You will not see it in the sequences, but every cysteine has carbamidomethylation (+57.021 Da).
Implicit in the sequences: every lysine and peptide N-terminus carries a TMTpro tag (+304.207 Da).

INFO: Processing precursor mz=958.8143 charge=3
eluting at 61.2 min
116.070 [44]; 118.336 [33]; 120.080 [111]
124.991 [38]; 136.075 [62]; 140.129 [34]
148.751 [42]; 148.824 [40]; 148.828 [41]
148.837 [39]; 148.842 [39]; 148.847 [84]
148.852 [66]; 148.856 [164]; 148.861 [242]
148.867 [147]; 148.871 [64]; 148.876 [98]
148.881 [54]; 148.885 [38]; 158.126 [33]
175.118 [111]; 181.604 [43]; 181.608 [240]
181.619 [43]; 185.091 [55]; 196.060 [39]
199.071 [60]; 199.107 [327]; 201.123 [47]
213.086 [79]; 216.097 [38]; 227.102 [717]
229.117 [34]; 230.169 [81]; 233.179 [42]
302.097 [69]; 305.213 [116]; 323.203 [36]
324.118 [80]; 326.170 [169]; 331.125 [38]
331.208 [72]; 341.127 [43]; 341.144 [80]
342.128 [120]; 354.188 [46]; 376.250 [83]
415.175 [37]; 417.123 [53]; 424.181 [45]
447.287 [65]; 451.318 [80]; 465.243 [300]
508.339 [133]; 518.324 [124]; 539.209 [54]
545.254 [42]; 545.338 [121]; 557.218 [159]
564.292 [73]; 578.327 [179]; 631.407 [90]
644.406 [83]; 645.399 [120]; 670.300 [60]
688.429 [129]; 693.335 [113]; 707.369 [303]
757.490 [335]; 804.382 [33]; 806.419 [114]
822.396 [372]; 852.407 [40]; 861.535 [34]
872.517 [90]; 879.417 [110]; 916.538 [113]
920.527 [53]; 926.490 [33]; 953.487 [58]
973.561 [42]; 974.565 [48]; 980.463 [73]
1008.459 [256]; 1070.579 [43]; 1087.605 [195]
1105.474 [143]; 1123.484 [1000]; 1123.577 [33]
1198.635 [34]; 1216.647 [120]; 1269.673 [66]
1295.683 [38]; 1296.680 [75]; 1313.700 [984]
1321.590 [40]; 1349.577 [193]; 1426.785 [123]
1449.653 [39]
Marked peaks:
y(1) 175.118
y(3) 331.208
y(5) 545.338
y(6) 644.406
y(7) 757.490
y(8) 872.517
y(9) 973.561
y(10) 1087.605
y(11) 1216.647
y(12) 1313.700
y(13) 1426.785
b(1) 465.243
b(2) 578.327
b(3) 707.369
b(4) 822.396
b(5) 879.417
b(6) 1008.459
b(7) 1123.484
b(9) 1349.577
y(10)-NH3 1070.579
y(11)-H2O 1198.635
y(12)-H2O 1295.683
y(12)-NH3 1296.680
b(4)-H2O 804.382
b(7)-H2O 1105.474
a(6) 980.463
a(9) 1321.590
int DP-CO 185.091
int PE-CO 199.107
int VT 201.123
int DP 213.086
int NT 216.097
int PE 227.102
int EV 229.117
int EDG 302.097
int EDP-H2O 324.118
int PEV 326.170
int NTD 331.125
int PEN 341.144
int EDP 342.128
int DGED 417.123
int PENTD 557.218
int PENTDL 670.300
intact tag 305.213
y(9) isotope 974.565
Candidates:
  CLEDGEDPEVIPENTDLVTLGVR [0.99]
Elemental formula: C116[13C]7H201N29[15N]2O45S
Intensity explained: 66%
Taxon: Homo sapiens
Order not fixed by the main ion series: P8-E9, T19-L20, G21-V22

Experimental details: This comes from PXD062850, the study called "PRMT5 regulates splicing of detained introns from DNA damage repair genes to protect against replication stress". Taxonomy: Homo sapiens. Cleaved with trypsin. Which instrument and fragmentation? Orbitrap Eclipse and HCD.